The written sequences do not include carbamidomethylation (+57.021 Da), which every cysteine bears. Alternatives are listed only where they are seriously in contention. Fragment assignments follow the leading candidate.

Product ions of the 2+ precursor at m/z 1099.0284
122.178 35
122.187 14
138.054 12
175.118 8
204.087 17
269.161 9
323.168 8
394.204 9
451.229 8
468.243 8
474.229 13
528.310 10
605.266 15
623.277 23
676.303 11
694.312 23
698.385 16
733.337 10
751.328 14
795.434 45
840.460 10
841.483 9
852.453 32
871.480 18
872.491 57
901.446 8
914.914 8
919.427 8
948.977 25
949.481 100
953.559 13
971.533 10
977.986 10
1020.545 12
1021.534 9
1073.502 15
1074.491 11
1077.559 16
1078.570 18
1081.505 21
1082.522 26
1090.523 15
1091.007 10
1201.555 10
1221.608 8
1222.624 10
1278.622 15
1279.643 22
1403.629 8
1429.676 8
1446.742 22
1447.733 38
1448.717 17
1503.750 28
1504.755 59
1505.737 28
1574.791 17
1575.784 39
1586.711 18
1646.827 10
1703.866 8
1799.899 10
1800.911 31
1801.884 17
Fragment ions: {"528.310": "y5", "698.385": "y7 +P[Oxidation]G", "795.434": "y8 +P", "852.453": "y9 +G", "1020.545": "y11 +PA", "1077.559": "y12 +G", "1221.608": "y14 +GS", "1278.622": "y15 +G", "1446.742": "y17 +PA", "1503.750": "y18 +G", "1574.791": "y19 +A", "1799.899": "y22 +PGA", "948.977": "y23++ +P", "623.277": "b8", "694.312": "b9 +A", "751.328": "b10 +G", "919.427": "b12 +PA", "605.266": "b8-H2O", "676.303": "b9-H2O", "733.337": "b10-H2O", "1090.523": "p-NH3++", "323.168": "internal PPGA", "394.204": "internal PPGAA", "451.229": "internal PPGAAG", "1078.570": "y12 M+1"}
Candidate: GEGGPPGAAGPAGGSGPAGPP[Oxidation]GPQGVK
Posterior probability: 70%
Measured neutral mass: 2196.042 Da

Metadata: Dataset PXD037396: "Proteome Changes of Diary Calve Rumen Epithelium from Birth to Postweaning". The sample was taken from Bos taurus. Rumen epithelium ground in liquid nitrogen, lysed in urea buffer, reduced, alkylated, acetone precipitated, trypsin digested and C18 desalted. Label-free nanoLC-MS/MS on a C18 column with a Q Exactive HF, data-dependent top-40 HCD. Sample conditions: strain: Holstein; material: rumen epithelium. Peptides were produced with trypsin as the protease. The spectra come from Q Exactive HF, and fragmentation was by HCD.